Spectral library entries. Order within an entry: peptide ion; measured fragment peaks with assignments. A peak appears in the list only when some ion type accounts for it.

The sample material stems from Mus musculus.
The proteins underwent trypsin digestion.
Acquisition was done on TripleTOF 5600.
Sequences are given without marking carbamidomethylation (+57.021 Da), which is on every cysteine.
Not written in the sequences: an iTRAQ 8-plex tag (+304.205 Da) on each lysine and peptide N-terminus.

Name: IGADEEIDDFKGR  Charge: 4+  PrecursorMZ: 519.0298
[175.116, 0.402] y1+;
[232.138, 0.187] y2+;
[305.209, 0.608] cleaved tag;
[390.301, 0.302] a1+;
[406.256, 0.313] y4++;
[418.292, 1.000] b1+;
[475.315, 0.793] b2+;
[546.357, 0.234] b3+;
[661.380, 0.557] b4+;
[790.431, 0.214] b5+;
[919.477, 0.272] b6+;
[926.537, 0.323] y5+;
[1041.558, 0.579] y6+;
[1154.641, 0.400] y7+;
[1283.668, 0.262] y8+;
[1412.719, 0.175] y9+
Assignment confidence: 99%

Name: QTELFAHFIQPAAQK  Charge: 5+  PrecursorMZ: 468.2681
[110.071, 1.000] imm H;
[305.214, 0.317] cleaved tag;
[433.269, 0.564] b1+;
[451.321, 0.708] y1+;
[562.343, 0.213] y2-NH3+;
[639.834, 0.221] b8++;
[663.371, 0.247] b3+;
[758.423, 0.221] b4-H2O+;
[776.432, 0.142] b4+;
[923.518, 0.247] b5+;
[976.528, 0.212] b6-H2O+;
[977.521, 0.423] b6-NH3+;
[994.556, 0.634] b6+
Assignment confidence: 98%

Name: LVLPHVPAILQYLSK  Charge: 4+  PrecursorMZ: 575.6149
[110.071, 0.422] imm H;
[136.077, 0.620] imm Y;
[282.184, 0.234] PAI internal;
[305.212, 0.339] cleaved tag;
[418.299, 0.463] b1+;
[451.318, 0.388] y1+;
[517.364, 0.707] b2+;
[538.350, 0.763] y2+;
[630.448, 1.000] b3+;
[651.432, 0.224] y3+;
[814.499, 0.268] y4+;
[836.569, 0.236] a5+;
[864.561, 0.671] b5+;
[963.631, 0.382] b6+;
[1244.812, 0.268] b9+
Assignment confidence: 99%

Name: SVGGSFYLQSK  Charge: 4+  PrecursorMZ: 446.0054
[101.072, 0.091] imm Q;
[136.076, 1.000] imm Y;
[305.214, 0.176] cleaved tag;
[364.250, 0.141] a1+;
[392.244, 0.811] b1+;
[451.318, 0.718] y1+;
[473.301, 0.090] b2-H2O+;
[491.315, 0.121] b2+;
[538.350, 0.695] y2+;
[605.356, 0.192] b4+;
[648.392, 0.164] y3-H2O+;
[649.385, 0.277] y3-NH3+;
[666.406, 0.107] y3+;
[674.372, 0.324] b5-H2O+;
[692.389, 0.333] b5+;
[779.493, 0.117] y4+;
[839.450, 0.272] b6+
Assignment confidence: 99%

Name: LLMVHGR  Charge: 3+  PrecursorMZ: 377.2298
[104.053, 0.122] imm M;
[110.071, 0.557] imm H;
[158.094, 0.155] y1-NH3+;
[175.117, 0.311] y1+;
[232.137, 0.304] y2+;
[305.208, 0.344] cleaved tag;
[352.174, 0.187] y3-NH3+;
[369.205, 0.321] y3+;
[390.297, 0.176] a1+;
[418.292, 1.000] b1+;
[468.262, 0.343] y4+;
[531.385, 0.298] b2+;
[712.403, 0.114] y6+
Assignment confidence: 98%